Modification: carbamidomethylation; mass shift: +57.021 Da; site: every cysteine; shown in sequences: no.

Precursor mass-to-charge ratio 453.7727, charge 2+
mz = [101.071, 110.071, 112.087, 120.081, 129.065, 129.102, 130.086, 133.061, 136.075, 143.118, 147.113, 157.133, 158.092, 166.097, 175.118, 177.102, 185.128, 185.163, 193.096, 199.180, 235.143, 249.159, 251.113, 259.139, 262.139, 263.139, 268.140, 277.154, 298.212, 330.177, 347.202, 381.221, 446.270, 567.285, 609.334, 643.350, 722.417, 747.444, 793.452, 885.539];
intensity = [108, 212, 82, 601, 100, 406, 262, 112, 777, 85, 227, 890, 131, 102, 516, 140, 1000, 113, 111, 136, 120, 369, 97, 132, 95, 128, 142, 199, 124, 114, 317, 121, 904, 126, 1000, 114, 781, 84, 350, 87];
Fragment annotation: {"185.128": "b2", "609.334": "y5", "446.270": "y4", "157.133": "a2", "722.417": "y6", "136.075": "immonium Y", "175.118": "y1", "249.159": "internal LY-CO", "793.452": "y7", "347.202": "y3", "277.154": "internal LY", "259.139": "y2-NH3", "158.092": "y1-NH3", "263.139": "internal YV", "298.212": "b3", "235.143": "internal YV-CO", "330.177": "y3-NH3", "112.087": "immonium R-NH3"}
Interpretation: LALYVATR (0.99)
Elemental formula: C42H71N11O11; Monoisotopic mass: 905.5335 Da; Matched intensity: 69%; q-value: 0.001; Protein: arginine--tRNA ligase (DASC09_018230, A0AAV5QK22); Precursor neutral mass: 905.531 Da; Order not fixed by the main ion series: A6-T7

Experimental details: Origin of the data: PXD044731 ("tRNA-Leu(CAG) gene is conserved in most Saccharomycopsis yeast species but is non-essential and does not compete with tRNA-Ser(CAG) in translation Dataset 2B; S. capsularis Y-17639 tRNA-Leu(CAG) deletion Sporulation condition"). In terms of species, the sample is from Saccharomycopsis capsularis. Experimental condition: strain: NRRL Y-17639; genotype: tRNA-Leu(CAG) deletion; material: cells; treatment: sporulation condition; medium: YM agar; time: 24 days at 25 °C. The digestion used trypsin. Recorded with HCD fragmentation (instrument: Q Exactive).